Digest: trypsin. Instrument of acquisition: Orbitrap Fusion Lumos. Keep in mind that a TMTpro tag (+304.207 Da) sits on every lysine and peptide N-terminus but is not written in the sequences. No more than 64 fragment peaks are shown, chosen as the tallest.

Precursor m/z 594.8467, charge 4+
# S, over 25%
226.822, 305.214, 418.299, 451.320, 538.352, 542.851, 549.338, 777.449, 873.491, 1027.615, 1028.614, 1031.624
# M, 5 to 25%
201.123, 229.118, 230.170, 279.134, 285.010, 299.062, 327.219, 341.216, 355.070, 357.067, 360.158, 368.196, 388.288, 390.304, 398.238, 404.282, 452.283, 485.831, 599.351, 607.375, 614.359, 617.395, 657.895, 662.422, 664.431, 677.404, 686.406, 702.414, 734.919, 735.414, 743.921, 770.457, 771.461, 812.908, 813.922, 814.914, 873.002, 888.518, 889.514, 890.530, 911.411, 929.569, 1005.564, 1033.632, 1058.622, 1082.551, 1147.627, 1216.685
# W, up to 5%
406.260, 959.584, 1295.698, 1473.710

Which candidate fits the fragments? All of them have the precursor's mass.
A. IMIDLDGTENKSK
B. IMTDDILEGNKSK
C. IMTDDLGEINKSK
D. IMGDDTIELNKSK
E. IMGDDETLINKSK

It's A: IMIDLDGTENKSK. Matched b and y ions: 14 for A, 6 for B, 6 for C, 6 for D and 6 for E.

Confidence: almost certain, 99%
Peak identities:
ion	m/z
int ID-CO	201.123
int ID	229.118
cleaved tag	305.214
int MID	360.158
a1	390.304
b1	418.299
y1	451.320
y3^2	485.831
y2	538.352
y4^2	542.851
b2	549.338
y5^2	607.375
y6^2	657.895
b3	662.422
y7-H2O^2	677.404
y7^2	686.406
y8-H2O^2	734.919
y8-NH3^2	735.414
y8^2	743.921
b4	777.449
b5	890.530
b6	1005.564